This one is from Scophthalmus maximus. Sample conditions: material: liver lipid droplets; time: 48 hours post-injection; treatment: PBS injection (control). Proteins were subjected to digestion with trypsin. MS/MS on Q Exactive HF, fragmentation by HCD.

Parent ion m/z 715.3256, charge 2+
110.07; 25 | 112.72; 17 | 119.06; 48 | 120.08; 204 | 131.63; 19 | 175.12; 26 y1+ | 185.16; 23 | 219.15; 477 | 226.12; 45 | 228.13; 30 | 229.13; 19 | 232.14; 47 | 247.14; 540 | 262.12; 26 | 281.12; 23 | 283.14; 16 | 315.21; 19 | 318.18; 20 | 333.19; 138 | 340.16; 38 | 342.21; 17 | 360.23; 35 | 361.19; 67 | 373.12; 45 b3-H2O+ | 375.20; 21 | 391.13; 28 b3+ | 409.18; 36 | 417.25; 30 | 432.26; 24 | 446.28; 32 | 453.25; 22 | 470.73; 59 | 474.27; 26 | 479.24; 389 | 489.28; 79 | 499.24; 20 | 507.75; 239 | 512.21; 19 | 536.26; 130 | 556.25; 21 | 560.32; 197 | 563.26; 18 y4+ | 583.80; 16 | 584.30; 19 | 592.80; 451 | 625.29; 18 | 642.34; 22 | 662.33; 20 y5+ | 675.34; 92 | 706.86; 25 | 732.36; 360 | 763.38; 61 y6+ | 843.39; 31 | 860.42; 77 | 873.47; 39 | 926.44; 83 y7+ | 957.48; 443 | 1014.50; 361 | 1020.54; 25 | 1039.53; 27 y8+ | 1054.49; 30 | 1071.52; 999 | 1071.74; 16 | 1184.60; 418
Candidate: ENM[+15.9949]IYTVDC[+57.0215]LR - 90%
Formula: C59H96N16O21S2
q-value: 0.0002
Precursor neutral mass: 1428.637 Da
Looks chimeric with: FVIGGPQGDAGVTGR (2+, m/z 715.87): 232.14 -> y2+; 247.14 -> b2+; 333.19 -> y3+; 360.23 -> b3+; 417.25 -> b4+; 432.26 -> y4+; 474.27 -> b5+; 489.28 -> y5+; 560.32 -> y6+; 675.34 -> y7+; 732.36 -> y8+; 860.42 -> y9+; 957.48 -> y10+; 1014.50 -> y11+; 1071.52 -> y12+; 1184.60 -> y13+